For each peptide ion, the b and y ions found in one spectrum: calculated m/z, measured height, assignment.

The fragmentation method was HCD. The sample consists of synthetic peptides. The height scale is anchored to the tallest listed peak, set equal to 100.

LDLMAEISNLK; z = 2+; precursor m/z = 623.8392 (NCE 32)
147.1128 7 y1
229.1183 48 b2
260.1969 7 y2
342.2024 44 b3
374.2398 10 y3
453.2417 2 y8^2
461.2718 29 y4
473.2428 2 b4
544.2800 2 b5
574.3559 24 y5
673.3225 3 b6
703.3985 31 y6
774.4356 100 y7
905.4761 55 y8
1018.5601 23 y9
1133.5870 15 y10

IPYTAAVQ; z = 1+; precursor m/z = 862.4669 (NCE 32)
147.0764 25 y1
211.1441 36 b2
246.1448 28 y2
317.1819 7 y3
374.2074 23 b3
475.2551 37 b4
489.2667 8 y5
546.2922 38 b5
617.3293 100 b6
716.3978 32 b7
749.3828 23 y7

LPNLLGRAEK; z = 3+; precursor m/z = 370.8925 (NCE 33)
147.1128 43 y1
211.1441 9 b2
280.6612 7 y5^2
325.1870 20 b3
337.2032 14 y6^2
347.1925 4 y3
393.7452 19 y7^2
450.7667 14 y8^2
499.2931 17 y9^2
560.3151 75 y5
673.3992 100 y6
786.4832 46 y7
900.5261 55 y8

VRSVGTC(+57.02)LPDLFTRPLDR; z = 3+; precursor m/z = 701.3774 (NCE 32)
175.1190 65 y1
500.2827 12 y4
509.2956 100 y8^2
615.3355 6 y10^2
760.3770 12 b7
802.4167 12 y13^2
830.9274 12 y14^2
873.4611 12 b8
923.9777 18 y16^2
964.5065 41 b17^2
1085.5408 35 b10

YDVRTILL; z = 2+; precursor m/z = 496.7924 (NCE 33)
132.1019 40 y1
245.1860 26 y2
279.0975 12 b2
318.1610 7 b5^2
374.7030 2 b6^2
534.2671 8 b4
615.4188 10 y5
635.3148 40 b5
714.4872 32 y6
748.3988 100 b6
829.5142 31 y7
861.4828 49 b7

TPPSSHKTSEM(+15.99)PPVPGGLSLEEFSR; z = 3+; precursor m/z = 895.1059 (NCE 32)
175.1190 8 y1
199.1077 13 b2
296.1605 3 b3
409.2194 2 y3
538.2620 6 y4
596.3038 18 y11^2
600.2717 4 b11^2
648.7981 6 b12^2
667.3046 4 y5
697.3245 4 b13^2
742.8908 25 y14^2
746.8586 11 b14^2
780.3887 4 y6
867.4207 11 y7
923.4581 2 b9
980.5048 5 y8
1037.5262 5 y9
1052.5007 4 b10
1094.5476 10 y10
1107.5466 2 y20^2
1191.6005 100 y11
1199.5361 10 b11
1243.1050 3 y23^2
1290.6688 5 y12
1387.7216 10 y13
1484.7744 8 y14
1492.7101 3 b14

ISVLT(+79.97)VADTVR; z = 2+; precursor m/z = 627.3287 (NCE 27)
175.1190 12 y1
201.1234 23 b2
274.1874 8 y2
300.1918 20 b3
375.2350 7 y3
490.2620 18 y4
527.2706 19 y9^2
561.2991 100 y5
660.3675 30 y6
841.3815 28 y7
954.4656 30 y8

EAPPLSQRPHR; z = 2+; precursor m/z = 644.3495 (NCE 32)
175.1190 47 y1
201.0870 7 b2
298.1397 3 b3
347.1988 2 y5^2
390.7148 2 y6^2
409.2306 19 y3
495.7832 4 y8^2
544.3096 100 y9^2
565.3317 2 y4
579.8282 85 y10^2
595.3086 1 b6
693.3903 1 y5
780.4224 3 y6
879.4683 7 b8
893.5064 2 y7
990.5591 8 y8
1087.6119 3 y9
1113.5800 29 b10

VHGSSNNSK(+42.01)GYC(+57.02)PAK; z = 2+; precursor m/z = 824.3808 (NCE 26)
147.1128 3 y1
237.1346 84 b2
294.1561 13 b3
315.2027 39 y3
381.1881 3 b4
475.2333 20 y4
582.2631 3 b6
695.3181 20 y6
696.3060 8 b7
706.3171 9 y13^2
774.8466 92 y14^2
952.4557 11 y8
953.4435 9 b9
1066.4987 3 y9
1173.5283 14 b11
1180.5415 5 y10
1267.5736 13 y11
1333.5590 20 b12
1354.6056 8 y12
1411.6271 100 y13

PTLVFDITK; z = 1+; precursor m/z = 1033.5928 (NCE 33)
147.1128 4 y1
199.1077 21 b2
248.1605 19 y2
312.1918 67 b3
361.2445 15 y3
411.2602 62 b4
476.2715 25 y4
558.3286 16 b5
623.3399 60 y5
673.3555 100 b6
722.4083 19 y6
786.4396 14 b7
835.4924 14 y7
887.4873 8 b8
936.5400 6 y8